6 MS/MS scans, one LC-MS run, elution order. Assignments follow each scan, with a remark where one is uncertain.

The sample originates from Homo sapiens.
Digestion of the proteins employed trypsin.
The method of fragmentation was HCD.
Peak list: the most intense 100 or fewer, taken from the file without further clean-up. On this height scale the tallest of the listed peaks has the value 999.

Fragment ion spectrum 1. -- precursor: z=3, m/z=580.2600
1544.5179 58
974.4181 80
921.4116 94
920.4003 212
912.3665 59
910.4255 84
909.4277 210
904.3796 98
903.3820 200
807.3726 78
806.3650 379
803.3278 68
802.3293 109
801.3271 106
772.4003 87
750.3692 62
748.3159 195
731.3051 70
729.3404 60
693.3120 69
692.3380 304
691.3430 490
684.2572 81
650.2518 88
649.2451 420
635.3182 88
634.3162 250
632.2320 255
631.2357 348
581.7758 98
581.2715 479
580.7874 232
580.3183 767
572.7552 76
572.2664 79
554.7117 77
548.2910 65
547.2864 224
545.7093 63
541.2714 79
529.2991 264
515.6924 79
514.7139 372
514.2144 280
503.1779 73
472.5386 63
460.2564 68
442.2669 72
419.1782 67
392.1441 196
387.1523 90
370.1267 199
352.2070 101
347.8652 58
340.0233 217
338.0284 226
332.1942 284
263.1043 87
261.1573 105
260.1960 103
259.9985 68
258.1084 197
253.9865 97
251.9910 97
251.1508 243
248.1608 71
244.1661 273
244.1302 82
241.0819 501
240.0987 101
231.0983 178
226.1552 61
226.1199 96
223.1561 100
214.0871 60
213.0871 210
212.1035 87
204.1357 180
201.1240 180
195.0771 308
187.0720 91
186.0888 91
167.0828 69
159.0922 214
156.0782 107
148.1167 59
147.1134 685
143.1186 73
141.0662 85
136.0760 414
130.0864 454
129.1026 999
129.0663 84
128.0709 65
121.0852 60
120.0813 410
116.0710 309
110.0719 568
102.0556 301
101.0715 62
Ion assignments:
mz,ion
147.1134,y1 +K
261.1573,y2 +N
332.1942,y3 +A
460.2564,y4 +Q
547.2864,y5 +S
634.3162,y6 +S
691.3430,y7 +G
806.3650,y8 +N(+0.98)
920.4003,y9 +N
258.1084,b2 +QE
387.1523,b3 +E
649.2451,b5 +FD
748.3159,b6 +V
129.1026,y1-H2O
130.0864,y1-NH3
244.1302,y2-NH3
903.3820,y9-NH3
974.4181,y10-NH3
240.0987,b2-H2O
241.0819,b2-NH3
370.1267,b3-NH3
631.2357,b5-H2O
802.3293,b7-NH3
101.0715,a1
392.1441,internal EFD
102.0556,immonium E
120.0813,immonium F
121.0852,immonium F iso1
148.1167,y1 iso1
548.2910,y5 iso1
635.3182,y6 iso1
650.2518,b5 iso1
803.3278,b7-NH3 iso1
807.3726,y8 iso1
904.3796,y9-NH3 iso1
921.4116,y9 iso1
Candidates, best first:
1. QEEFDVANN(+0.98)GSSQANK (0.99)
Cleavages seen: 13 of 15

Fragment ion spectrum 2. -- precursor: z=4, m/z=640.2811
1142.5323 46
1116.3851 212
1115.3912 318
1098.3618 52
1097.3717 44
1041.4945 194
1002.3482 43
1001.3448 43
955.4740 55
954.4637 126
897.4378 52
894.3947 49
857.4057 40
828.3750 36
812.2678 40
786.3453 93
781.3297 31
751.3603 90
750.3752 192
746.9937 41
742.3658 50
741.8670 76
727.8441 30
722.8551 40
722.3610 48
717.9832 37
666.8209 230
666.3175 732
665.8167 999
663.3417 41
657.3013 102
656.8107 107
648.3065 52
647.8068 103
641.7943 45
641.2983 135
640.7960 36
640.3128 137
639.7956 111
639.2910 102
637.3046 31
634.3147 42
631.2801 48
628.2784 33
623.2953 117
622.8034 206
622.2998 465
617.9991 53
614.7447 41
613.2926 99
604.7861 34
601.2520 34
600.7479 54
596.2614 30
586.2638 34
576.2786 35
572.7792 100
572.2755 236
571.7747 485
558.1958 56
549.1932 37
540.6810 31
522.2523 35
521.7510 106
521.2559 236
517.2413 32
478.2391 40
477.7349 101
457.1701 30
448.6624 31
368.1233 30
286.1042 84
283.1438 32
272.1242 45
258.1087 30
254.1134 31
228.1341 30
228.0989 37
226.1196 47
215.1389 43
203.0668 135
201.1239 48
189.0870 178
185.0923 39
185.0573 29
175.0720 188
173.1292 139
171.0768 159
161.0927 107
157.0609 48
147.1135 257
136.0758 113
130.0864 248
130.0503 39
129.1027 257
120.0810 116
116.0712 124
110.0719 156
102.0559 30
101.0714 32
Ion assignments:
mz,ion
147.1135,y1 +K
663.3417,y6
750.3752,y7 +S
897.4378,y8 +F
954.4637,y9 +G
477.7349,y9 2+
1041.4945,y10 +S
521.2559,y10 2+
1142.5323,y11 +T
571.7747,y11 2+
622.2998,y12 2+ +T
665.8167,y13 2+ +S
722.3610,y14 2+ +I
894.3947,y17 2+ +DDN
203.0668,b2 +DS
1001.3448,b9
1115.3912,b10 +N
558.1958,b10 2+
614.7447,b11 2+ +I
129.1027,y1-H2O
130.0864,y1-NH3
613.2926,y12-H2O 2+
656.8107,y13-H2O 2+
657.3013,y13-NH3 2+
828.3750,y16-NH3 2+
185.0573,b2-H2O
286.1042,b3-H2O
1097.3717,b10-H2O
1098.3618,b10-NH3
549.1932,b10-H2O 2+
175.0720,a2
161.0927,internal ST-CO
171.0768,internal ST-H2O
173.1292,internal IS-CO
189.0870,internal ST
201.1239,internal IS
228.1341,internal NI
368.1233,internal HDD
478.2391,internal FSSR
101.0714,immonium Q
110.0719,immonium H
120.0810,immonium F
572.2755,y11 2+ iso1
572.7792,y11 2+ iso2
622.8034,y12 2+ iso1
666.3175,y13 2+ iso1
666.8209,y13 2+ iso2
955.4740,y9 iso1
1002.3482,b9 iso1
1116.3851,b10 iso1
Candidates, best first:
1. DSTSQHDDDNISTTSGFSSRASDK (0.99)
Cleavages seen: 13 of 23

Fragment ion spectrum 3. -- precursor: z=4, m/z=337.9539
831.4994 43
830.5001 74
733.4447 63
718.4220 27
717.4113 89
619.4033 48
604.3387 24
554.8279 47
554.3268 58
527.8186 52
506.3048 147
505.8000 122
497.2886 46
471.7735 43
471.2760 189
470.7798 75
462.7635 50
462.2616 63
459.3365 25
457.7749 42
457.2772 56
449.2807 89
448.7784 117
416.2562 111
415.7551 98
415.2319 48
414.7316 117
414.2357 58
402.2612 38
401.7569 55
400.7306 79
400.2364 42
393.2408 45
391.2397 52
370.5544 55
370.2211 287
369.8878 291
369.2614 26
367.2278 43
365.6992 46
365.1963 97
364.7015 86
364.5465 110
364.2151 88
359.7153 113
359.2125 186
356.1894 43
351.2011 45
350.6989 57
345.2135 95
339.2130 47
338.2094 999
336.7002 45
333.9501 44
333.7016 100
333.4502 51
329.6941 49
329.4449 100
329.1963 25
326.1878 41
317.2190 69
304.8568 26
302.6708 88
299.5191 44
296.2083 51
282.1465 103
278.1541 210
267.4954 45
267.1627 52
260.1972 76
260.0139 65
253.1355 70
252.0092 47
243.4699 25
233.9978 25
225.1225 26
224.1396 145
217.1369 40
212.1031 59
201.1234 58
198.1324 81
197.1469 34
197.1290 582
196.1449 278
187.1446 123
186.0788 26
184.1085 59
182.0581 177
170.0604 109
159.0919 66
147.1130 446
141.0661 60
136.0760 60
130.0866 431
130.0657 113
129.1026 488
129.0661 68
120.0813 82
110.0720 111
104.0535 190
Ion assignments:
mz,ion
147.1130,y1 +K
278.1541,y2 +M
391.2397,y3 +I
448.7784,y7 2+
299.5191,y7 3+
505.8000,y8 2+ +N
554.3268,y9 2+ +P
369.8878,y9 3+
129.1026,y1-H2O
130.0866,y1-NH3
497.2886,y8-NH3 2+
224.1396,b2-H2O
225.1225,b2-NH3
364.7015,b6-H2O 2+
365.1963,b6-NH3 2+
414.2357,b7-H2O 2+
414.7316,b7-NH3 2+
470.7798,b8-H2O 2+
471.2760,b8-NH3 2+
527.8186,b9-NH3 2+
333.4502,precursor-H2O 4+
333.7016,precursor-NH3 4+
369.2614,internal RVL
717.4113,internal PNHRVL
104.0535,immonium M
110.0720,immonium H
333.9501,precursor-NH3 4+ iso1
365.6992,b6-NH3 2+ iso1
370.2211,y9 3+ iso1
370.5544,y9 3+ iso2
415.2319,b7-NH3 2+ iso1
449.2807,y7 2+ iso1
471.7735,b8-NH3 2+ iso1
506.3048,y8 2+ iso1
554.8279,y9 2+ iso1
Candidates, best first:
1. QLPNHRVLIMK (0.99)
Cleavages seen: 6 of 10

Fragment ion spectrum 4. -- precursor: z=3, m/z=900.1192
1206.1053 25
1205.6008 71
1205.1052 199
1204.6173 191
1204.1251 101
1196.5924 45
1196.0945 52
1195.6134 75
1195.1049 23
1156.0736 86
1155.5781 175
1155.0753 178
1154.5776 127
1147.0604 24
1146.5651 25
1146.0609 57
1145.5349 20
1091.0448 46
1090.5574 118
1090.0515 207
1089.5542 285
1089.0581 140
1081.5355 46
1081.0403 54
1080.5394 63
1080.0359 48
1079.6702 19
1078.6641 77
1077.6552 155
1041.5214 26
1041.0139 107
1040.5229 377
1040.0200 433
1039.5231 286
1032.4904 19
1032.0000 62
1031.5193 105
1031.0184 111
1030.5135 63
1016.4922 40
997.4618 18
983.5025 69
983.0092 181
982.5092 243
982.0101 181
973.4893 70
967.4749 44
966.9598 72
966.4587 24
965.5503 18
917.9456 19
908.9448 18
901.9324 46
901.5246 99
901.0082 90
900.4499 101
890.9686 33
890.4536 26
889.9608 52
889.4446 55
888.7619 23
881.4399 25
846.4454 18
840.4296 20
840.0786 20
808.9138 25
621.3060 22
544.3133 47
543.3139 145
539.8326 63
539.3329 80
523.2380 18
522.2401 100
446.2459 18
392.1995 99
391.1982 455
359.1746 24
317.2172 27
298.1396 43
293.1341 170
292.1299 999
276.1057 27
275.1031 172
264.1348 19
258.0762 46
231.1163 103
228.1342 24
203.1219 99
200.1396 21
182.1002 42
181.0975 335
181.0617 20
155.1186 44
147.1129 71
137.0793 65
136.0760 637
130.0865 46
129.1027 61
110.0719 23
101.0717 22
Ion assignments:
mz,ion
147.1129,y1 +K
317.2172,y3 +AV
543.3139,y5 +PE
1077.6552,y9
539.3329,y9 2+
982.0101,y17 2+
1039.5231,y18 2+ +N(+0.98)
1089.0581,y19 2+ +V
1154.5776,y20 2+ +M
1204.1251,y21 2+ +V
292.1299,b2 +YQ
391.1982,b3 +V
522.2401,b4 +M
621.3060,b5 +V
129.1027,y1-H2O
130.0865,y1-NH3
973.4893,y17-NH3 2+
1030.5135,y18-H2O 2+
1031.0184,y18-NH3 2+
1146.0609,y20-NH3 2+
1195.1049,y21-H2O 2+
275.1031,b2-NH3
264.1348,a2
200.1396,internal QV-CO
203.1219,internal VM-CO
228.1342,internal QV
231.1163,internal VM
298.1396,internal PEA
359.1746,internal QVM
101.0717,immonium Q
110.0719,immonium H
136.0760,immonium Y
137.0793,immonium Y iso1
276.1057,b2-NH3 iso1
293.1341,b2 iso1
392.1995,b3 iso1
539.8326,y9 2+ iso1
544.3133,y5 iso1
982.5092,y17 2+ iso1
983.0092,y17 2+ iso2
983.5025,y17 2+ iso3
1031.5193,y18-NH3 2+ iso1
1040.0200,y18 2+ iso1
1040.5229,y18 2+ iso2
1078.6641,y9 iso1
1079.6702,y9 iso2
1089.5542,y19 2+ iso1
1090.0515,y19 2+ iso2
1090.5574,y19 2+ iso3
1146.5651,y20-NH3 2+ iso1
1147.0604,y20-NH3 2+ iso2
1155.0753,y20 2+ iso1
1155.5781,y20 2+ iso2
1156.0736,y20 2+ iso3
1204.6173,y21 2+ iso1
Candidates, best first:
1. YQVMVN(+0.98)GQSSYTFDHRIKPEAVK (0.85)
2. anything else (0.15)
Cleavages seen: 9 of 22

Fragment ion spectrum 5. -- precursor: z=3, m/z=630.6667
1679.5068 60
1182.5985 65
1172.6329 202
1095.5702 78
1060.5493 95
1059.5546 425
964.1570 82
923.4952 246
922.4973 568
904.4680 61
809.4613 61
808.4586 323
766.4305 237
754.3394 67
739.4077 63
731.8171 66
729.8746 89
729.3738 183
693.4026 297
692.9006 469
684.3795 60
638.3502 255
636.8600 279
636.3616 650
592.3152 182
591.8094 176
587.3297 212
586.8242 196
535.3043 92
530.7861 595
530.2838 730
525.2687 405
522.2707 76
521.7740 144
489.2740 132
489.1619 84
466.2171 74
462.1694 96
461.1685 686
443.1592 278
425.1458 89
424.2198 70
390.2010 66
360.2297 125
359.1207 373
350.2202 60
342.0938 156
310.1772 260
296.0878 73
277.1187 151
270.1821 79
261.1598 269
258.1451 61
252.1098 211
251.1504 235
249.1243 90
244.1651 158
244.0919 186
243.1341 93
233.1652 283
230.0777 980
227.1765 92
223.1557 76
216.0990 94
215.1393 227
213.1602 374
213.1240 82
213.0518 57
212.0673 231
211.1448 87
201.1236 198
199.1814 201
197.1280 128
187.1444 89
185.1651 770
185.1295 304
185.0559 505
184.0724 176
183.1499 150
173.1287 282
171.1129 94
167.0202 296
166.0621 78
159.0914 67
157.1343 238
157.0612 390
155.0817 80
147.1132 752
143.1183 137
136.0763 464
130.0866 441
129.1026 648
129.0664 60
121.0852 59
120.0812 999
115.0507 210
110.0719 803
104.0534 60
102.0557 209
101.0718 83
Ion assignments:
mz,ion
147.1132,y1 +K
310.1772,y2 +Y
424.2198,y3 +N
525.2687,y4 +T
638.3502,y5 +I
808.4586,y7 +GI
922.4973,y8 +N
1059.5546,y9 +H
530.2838,y9 2+
1172.6329,y10 +I
586.8242,y10 2+
636.3616,y11 2+ +V
692.9006,y12 2+ +I
766.4305,y13 2+ +F
230.0777,b2 +NN(+0.98)
359.1207,b3 +E
129.1026,y1-H2O
130.0866,y1-NH3
521.7740,y9-NH3 2+
684.3795,y12-NH3 2+
212.0673,b2-H2O
213.0518,b2-NH3
342.0938,b3-NH3
489.1619,b4-NH3
143.1183,internal GI-CO
171.1129,internal GI
185.1651,internal IV-CO
187.1444,internal IT-CO
197.1280,internal IT-H2O
199.1814,internal II-CO
213.1602,internal IV
215.1393,internal IT
216.0990,internal TN
223.1557,internal IH-CO
227.1765,internal II
233.1652,internal FI-CO
249.1243,internal EF-CO
251.1504,internal IH
252.1098,internal HN
261.1598,internal FI
277.1187,internal EF
350.2202,internal VIH
360.2297,internal FIV
390.2010,internal EFI
489.2740,internal EFIV
102.0557,immonium E
110.0719,immonium H
120.0812,immonium F
136.0763,immonium Y
121.0852,immonium F iso1
522.2707,y9-NH3 2+ iso1
530.7861,y9 2+ iso1
587.3297,y10 2+ iso1
636.8600,y11 2+ iso1
693.4026,y12 2+ iso1
809.4613,y7 iso1
923.4952,y8 iso1
1060.5493,y9 iso1
Candidates, best first:
1. NN(+0.98)EFIVIHNGIITNYK (0.70)
2. N(+0.98)NEFIVIHNGIITNYK (0.30)
Too few site-determining ions to place the modification firmly.

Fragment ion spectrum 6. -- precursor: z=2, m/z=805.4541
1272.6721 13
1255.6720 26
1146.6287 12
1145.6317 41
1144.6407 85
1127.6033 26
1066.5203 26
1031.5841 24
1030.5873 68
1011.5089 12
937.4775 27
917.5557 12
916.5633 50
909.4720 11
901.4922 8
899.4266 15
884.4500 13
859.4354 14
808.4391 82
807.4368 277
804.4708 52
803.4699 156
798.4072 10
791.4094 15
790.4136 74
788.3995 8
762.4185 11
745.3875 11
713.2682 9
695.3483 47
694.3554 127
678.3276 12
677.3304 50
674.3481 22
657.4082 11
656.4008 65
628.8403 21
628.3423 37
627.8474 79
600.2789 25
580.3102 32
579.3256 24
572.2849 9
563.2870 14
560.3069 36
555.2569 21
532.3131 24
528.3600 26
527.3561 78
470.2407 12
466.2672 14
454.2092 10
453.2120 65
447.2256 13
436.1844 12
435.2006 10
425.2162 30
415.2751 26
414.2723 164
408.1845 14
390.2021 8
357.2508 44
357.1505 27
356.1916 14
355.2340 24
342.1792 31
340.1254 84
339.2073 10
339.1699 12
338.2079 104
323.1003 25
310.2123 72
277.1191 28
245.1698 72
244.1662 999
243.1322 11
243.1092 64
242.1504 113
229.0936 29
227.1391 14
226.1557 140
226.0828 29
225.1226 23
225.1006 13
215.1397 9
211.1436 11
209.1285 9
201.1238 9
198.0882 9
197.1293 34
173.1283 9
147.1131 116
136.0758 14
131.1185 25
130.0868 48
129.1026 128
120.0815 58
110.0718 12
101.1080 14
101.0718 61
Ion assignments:
mz,ion
147.1131,y1 +K
244.1662,y2 +P
357.2508,y3 +I
414.2723,y4 +G
527.3561,y5 +I
656.4008,y6 +E
803.4699,y7 +F
1030.5873,y9 +NL
1144.6407,y10 +N
225.1226,b2 +(-17.03)-QL
338.2079,b3 +I
466.2672,b4 +Q
580.3102,b5 +N
694.3554,b6 +N
807.4368,b7 +L
129.1026,y1-H2O
130.0868,y1-NH3
226.1557,y2-H2O
227.1391,y2-NH3
1127.6033,y10-NH3
1255.6720,y11-NH3
627.8474,y11-H2O 2+
563.2870,b5-NH3
677.3304,b6-NH3
790.4136,b7-NH3
937.4775,b8-NH3
1066.5203,b9-NH3
197.1293,a2
310.2123,a3
211.1436,internal IP
215.1397,internal EI-CO
229.0936,internal NN
242.1504,internal IQ
243.1092,internal QN
243.1322,internal EI
277.1191,internal FE
342.1792,internal NNL
355.2340,internal LIQ
356.1916,internal IQN
357.1505,internal QNN
390.2021,internal LFE
447.2256,internal FEIG
470.2407,internal IQNN
101.0718,immonium Q
101.1080,immonium K
120.0815,immonium F
245.1698,y2 iso1
415.2751,y4 iso1
528.3600,y5 iso1
657.4082,y6 iso1
678.3276,b6-NH3 iso1
804.4708,y7 iso1
808.4391,b7 iso1
1031.5841,y9 iso1
Candidates, best first:
1. (-17.03)-QLIQNNLFEIGIPK (0.99)
Cleavages seen: 12 of 13